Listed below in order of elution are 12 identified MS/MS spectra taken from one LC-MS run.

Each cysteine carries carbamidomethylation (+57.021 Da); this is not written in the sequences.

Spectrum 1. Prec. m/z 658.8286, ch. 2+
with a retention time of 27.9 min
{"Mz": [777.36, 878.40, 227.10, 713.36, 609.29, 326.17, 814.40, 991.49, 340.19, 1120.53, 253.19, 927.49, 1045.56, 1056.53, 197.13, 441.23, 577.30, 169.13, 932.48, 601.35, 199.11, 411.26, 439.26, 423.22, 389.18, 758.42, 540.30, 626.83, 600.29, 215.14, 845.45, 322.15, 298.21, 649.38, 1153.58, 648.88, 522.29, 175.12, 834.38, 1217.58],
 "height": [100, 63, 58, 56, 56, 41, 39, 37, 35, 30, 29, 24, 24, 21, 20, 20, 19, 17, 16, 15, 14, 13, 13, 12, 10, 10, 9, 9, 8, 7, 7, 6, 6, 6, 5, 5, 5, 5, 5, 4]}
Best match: VPEITPTQEM(ox)R (confidence 0.99)
Interpreted peaks:
169.13,a2
175.12,y1
197.13,b2
199.11,int(TP)
215.14,int(IT)
227.10,int(PE)
322.15,y2
326.17,b3
340.19,int(PEI)
389.18,y6 2+
411.26,a4
439.26,b4
441.23,int(PEIT)
522.29,b5-H2O
540.30,b5
577.30,y10-CH4SO 2+
600.29,y10-H2O 2+
609.29,y10 2+
626.83,parent-CH4SO 2+
713.36,y6-CH4SO
777.36,y6
814.40,y7-CH4SO
878.40,y7
927.49,y8-CH4SO
991.49,y8
1056.53,y9-CH4SO
1120.53,y9
1153.58,y10-CH4SO
1217.58,y10

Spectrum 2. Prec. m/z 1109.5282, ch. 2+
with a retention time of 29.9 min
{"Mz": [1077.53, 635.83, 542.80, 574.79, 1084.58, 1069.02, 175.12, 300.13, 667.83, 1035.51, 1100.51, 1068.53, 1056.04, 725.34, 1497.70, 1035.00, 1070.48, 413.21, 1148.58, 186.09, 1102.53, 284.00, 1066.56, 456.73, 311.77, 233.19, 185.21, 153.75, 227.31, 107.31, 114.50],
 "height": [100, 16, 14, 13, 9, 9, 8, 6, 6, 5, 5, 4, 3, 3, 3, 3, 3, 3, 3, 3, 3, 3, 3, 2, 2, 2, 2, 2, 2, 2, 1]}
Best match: ANNIQVEDADIRESAAQM(ox)AR (confidence 0.90)
Interpreted peaks:
175.12,y1
186.09,b2
300.13,b3
413.21,b4
542.80,y10-CH4SO 2+
574.79,y10 2+
635.83,y12-CH4SO 2+
667.83,y12 2+
725.34,y13 2+
1035.51,y9
1070.48,b10
1077.53,parent-CH4SO 2+
1084.58,y10-CH4SO
1100.51,parent-H2O 2+
1148.58,y10

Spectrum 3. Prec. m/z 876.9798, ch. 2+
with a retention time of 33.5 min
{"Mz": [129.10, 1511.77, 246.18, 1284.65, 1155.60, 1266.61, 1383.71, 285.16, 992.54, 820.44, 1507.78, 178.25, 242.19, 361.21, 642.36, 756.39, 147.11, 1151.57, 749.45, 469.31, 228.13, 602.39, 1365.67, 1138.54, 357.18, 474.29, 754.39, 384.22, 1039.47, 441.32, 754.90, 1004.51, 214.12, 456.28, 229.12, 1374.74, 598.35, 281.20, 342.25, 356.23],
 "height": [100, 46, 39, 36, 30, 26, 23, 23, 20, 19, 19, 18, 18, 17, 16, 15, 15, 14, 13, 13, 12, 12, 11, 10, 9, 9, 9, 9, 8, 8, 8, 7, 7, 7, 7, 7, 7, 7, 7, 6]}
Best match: LKGAVEYNEFKLDVK (confidence 0.99)
Interpreted peaks:
129.10,y1-H2O
147.11,y1
228.13,int(GAV)
229.12,int(VE)
242.19,b2
246.18,y2
281.20,b3-H2O
356.23,int(KGAV)
357.18,int(GAVE)
361.21,y3
441.32,a5
456.28,y4-H2O
469.31,b5
474.29,y4
598.35,b6
602.39,y5
749.45,y6
754.39,b13 2+
756.39,y13 2+
820.44,y14 2+
992.54,y8
1004.51,b9
1151.57,b10
1155.60,y9
1284.65,y10
1374.74,b12-H2O
1383.71,y11
1507.78,b13
1511.77,y13

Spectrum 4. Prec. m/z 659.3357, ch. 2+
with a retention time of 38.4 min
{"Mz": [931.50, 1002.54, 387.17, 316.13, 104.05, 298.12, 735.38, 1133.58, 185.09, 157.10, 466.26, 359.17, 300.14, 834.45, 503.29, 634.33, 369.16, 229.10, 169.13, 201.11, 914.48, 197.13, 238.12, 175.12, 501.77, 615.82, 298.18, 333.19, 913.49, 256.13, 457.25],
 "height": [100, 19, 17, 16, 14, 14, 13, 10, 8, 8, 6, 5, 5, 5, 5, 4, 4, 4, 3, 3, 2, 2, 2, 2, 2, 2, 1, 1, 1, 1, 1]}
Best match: SPMAPVTMGLASR (confidence 0.99)
Interpreted peaks:
104.05,M immonium
157.10,a2
169.13,int(PV-CO)
175.12,y1
185.09,b2
197.13,int(PV)
201.11,int(PM-CO)
229.10,int(PM)
298.12,b3-H2O
298.18,int(PVT)
300.14,int(PMA)
316.13,b3
333.19,y3
359.17,a4
369.16,b4-H2O
387.17,b4
457.25,y9-H2O 2+
466.26,y9 2+
501.77,y10 2+
503.29,y5
615.82,y12 2+
634.33,y6
735.38,y7
834.45,y8
913.49,y9-H2O
914.48,y9-NH3
931.50,y9
1002.54,y10
1133.58,y11

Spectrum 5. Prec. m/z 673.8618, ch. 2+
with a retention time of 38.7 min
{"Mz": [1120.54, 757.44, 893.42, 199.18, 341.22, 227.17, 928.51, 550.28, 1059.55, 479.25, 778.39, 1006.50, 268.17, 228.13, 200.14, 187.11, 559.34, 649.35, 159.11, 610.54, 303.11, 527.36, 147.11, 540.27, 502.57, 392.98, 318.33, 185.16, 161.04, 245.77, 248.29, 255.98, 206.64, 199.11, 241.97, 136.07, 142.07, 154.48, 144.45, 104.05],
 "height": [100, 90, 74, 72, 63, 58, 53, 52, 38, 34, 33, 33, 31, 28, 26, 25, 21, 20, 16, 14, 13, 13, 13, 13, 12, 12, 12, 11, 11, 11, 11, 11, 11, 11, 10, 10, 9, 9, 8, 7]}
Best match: ILNLDEVASTGSK (confidence 0.99)
Interpreted peaks:
147.11,y1
199.18,a2
200.14,int(LN-CO)
227.17,b2
228.13,int(LN)
341.22,b3
479.25,y5
550.28,y6
649.35,y7
778.39,y8
893.42,y9
1006.50,y10
1120.54,y11
Likely interfering peptide: VSVMGNPTLGEIK, charge 2, m/z 672.86; its peaks: b2 187.11, y5 559.34, y7 757.44, y9 928.51, y10 1059.55

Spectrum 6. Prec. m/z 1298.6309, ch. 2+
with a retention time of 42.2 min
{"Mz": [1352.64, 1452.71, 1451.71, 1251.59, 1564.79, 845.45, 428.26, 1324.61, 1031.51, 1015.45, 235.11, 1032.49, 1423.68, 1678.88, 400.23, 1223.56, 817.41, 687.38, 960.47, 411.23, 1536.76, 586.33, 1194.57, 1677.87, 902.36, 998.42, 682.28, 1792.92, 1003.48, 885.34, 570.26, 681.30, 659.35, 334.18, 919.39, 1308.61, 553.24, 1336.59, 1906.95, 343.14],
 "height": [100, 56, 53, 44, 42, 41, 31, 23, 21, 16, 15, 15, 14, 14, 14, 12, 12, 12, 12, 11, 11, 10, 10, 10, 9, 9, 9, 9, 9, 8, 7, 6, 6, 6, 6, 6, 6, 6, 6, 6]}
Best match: QGSDFNRNIYLDLQEQTRQDR (confidence 0.90)
Interpreted peaks:
902.36,b8-NH3
919.39,b8
1003.48,b17-NH3 2+
1015.45,b9-NH3
1031.51,y16 2+
1032.49,b9
1308.61,b11
1423.68,b12
1536.76,b13
1564.79,y12
1677.87,y13
1678.88,y13 isotope

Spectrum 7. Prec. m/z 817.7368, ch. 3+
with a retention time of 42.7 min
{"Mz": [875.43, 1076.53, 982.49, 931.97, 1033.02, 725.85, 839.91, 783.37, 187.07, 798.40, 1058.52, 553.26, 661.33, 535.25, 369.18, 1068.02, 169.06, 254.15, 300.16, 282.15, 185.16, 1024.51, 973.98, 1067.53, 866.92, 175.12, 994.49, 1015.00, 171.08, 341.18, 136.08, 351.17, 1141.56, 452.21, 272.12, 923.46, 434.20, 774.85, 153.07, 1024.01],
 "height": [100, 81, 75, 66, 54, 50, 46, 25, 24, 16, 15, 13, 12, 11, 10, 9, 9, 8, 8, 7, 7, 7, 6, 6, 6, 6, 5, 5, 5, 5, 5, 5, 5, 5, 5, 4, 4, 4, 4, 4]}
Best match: EGLSTTLALDEYFGRPHQNFR (confidence 0.99)
Interpreted peaks:
136.08,Y immonium
169.06,b2-H2O
175.12,y1
187.07,b2
282.15,b3-H2O
300.16,b3
369.18,b4-H2O
661.33,y10 2+
725.85,y11 2+
774.85,y12-NH3 2+
783.37,y12 2+
798.40,y6
839.91,y13 2+
875.43,y14 2+
923.46,y15-NH3 2+
931.97,y15 2+
973.98,y16-NH3 2+
982.49,y16 2+
994.49,y8-NH3
1024.01,y17-H2O 2+
1024.51,y17-NH3 2+
1033.02,y17 2+
1067.53,y18-H2O 2+
1068.02,y18-NH3 2+
1076.53,y18 2+
1141.56,y9-NH3

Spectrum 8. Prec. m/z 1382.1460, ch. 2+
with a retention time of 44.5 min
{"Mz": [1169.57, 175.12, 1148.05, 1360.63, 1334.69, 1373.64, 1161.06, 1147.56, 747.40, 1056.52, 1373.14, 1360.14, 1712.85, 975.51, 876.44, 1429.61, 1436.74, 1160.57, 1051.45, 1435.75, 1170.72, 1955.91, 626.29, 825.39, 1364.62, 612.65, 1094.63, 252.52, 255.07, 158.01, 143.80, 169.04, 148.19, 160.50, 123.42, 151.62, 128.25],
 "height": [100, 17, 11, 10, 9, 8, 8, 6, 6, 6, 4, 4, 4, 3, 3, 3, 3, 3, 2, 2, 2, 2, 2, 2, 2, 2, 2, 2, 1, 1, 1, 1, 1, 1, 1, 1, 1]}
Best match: YFDPERNENYTPYVVETSIGVDR (confidence 0.90)
Interpreted peaks:
175.12,y1
626.29,int(PERNE)
747.40,y7
876.44,y8
975.51,y9
1051.45,b8
1056.52,y18 2+
1160.57,y20-H2O 2+
1161.06,y20-NH3 2+
1169.57,y20 2+
1334.69,y12
1373.14,parent-H2O 2+
1373.64,parent-NH3 2+
1429.61,b11
1435.75,y13
1436.74,y13 isotope
1712.85,y15

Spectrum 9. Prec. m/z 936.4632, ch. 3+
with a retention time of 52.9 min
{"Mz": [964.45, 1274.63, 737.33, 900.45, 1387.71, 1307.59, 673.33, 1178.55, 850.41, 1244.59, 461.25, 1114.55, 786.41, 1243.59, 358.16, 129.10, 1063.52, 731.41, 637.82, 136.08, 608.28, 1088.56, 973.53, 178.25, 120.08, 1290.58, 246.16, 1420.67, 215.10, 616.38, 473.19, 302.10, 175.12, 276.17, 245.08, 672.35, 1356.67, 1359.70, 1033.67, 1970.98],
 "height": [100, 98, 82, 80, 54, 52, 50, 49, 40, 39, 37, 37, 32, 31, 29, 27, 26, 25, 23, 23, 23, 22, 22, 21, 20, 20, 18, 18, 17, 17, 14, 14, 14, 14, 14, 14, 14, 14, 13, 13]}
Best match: FKLQVDELDADLIEDVNIEM(ox)SQAR (confidence 0.99)
Interpreted peaks:
120.08,F immonium
175.12,y1
215.10,int(VD)
245.08,int(DE)
246.16,y2
276.17,b2
302.10,int(DAD)
358.16,int(DEL)
461.25,y4
473.19,int(DELD)
608.28,y5
616.38,b5
637.82,b11 2+
673.33,y6-CH4SO
731.41,b6
737.33,y6
786.41,y7-CH4SO
850.41,y7
900.45,y8-CH4SO
964.45,y8
973.53,b8
1063.52,y9
1088.56,b9
1114.55,y10-CH4SO
1178.55,y10
1243.59,y11-CH4SO
1244.59,y11-CH4SO isotope
1274.63,b11
1307.59,y11
1356.67,y12-CH4SO
1387.71,b12
1420.67,y12

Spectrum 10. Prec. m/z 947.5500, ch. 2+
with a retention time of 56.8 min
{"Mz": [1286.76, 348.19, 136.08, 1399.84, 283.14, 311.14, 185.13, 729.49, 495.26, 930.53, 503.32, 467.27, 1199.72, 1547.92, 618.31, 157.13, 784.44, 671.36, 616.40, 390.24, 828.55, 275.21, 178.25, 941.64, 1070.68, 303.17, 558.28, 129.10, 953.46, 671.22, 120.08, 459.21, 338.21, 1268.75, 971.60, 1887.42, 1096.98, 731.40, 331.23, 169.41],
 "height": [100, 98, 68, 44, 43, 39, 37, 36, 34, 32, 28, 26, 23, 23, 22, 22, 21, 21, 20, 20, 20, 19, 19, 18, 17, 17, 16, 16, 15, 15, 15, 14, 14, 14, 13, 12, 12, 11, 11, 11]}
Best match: AIYFISEELVILLDKK (confidence 0.99)
Interpreted peaks:
120.08,F immonium
129.10,y1-H2O
136.08,Y immonium
157.13,a2
185.13,b2
275.21,y2
283.14,int(YF-CO)
311.14,int(YF)
348.19,b3
390.24,y3
459.21,int(ISEE)
467.27,a4
495.26,b4
503.32,y4
616.40,y5
729.49,y6
828.55,y7
941.64,y8
953.46,b8
1070.68,y9
1199.72,y10
1268.75,y11-H2O
1286.76,y11
1399.84,y12

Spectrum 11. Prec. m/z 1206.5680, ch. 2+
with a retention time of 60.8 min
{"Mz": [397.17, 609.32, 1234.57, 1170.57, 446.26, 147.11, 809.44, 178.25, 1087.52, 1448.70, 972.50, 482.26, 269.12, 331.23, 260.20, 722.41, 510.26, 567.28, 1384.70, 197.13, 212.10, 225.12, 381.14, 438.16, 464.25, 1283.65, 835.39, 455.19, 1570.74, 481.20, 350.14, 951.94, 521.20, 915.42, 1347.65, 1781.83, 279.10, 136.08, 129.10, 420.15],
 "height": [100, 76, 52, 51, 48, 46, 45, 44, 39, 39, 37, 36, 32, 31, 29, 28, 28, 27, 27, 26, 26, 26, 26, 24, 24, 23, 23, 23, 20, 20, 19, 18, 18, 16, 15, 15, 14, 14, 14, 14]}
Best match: (pyro)-QLDGLGPNGETIM(ox)DYSIYDAIK (confidence 0.99)
Interpreted peaks:
129.10,y1-H2O
136.08,Y immonium
147.11,y1
197.13,a2
212.10,int(PN)
225.12,b2
260.20,y2
269.12,int(GPN)
279.10,int(DY)
331.23,y3
350.14,int(YDA)
397.17,b4
446.26,y4
482.26,a5
510.26,b5
567.28,b6
609.32,y5
722.41,y6
809.44,y7
835.39,b9
951.94,y17 2+
972.50,y8
1087.52,y9
1170.57,y10-CH4SO
1234.57,y10
1283.65,y11-CH4SO
1347.65,y11
1384.70,y12-CH4SO
1448.70,y12

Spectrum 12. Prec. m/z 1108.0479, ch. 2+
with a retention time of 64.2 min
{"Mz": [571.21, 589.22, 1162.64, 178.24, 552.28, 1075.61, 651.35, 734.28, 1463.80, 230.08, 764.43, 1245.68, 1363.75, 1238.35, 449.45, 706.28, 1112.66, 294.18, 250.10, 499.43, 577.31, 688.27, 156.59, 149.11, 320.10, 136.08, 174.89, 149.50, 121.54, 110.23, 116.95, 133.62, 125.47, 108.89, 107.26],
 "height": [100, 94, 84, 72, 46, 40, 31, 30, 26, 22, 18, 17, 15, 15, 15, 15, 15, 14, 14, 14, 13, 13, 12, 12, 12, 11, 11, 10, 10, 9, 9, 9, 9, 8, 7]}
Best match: (pyro)-QFDNTYTTVSPLTLVNGSFK (confidence 0.90)
Interpreted peaks:
136.08,Y immonium
230.08,int(DN)
294.18,y2
552.28,y5
571.21,b5-H2O
589.22,b5
651.35,y6
734.28,b6-H2O
764.43,y7
1075.61,y10
1162.64,y11
1463.80,y14

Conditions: Organism of origin: Prevotella intermedia ATCC 25611 = DSM 20706. Sample conditions: strain: ATCC 25611. Protease used: trypsin. The experiment used Orbitrap Fusion Lumos as its mass spectrometer.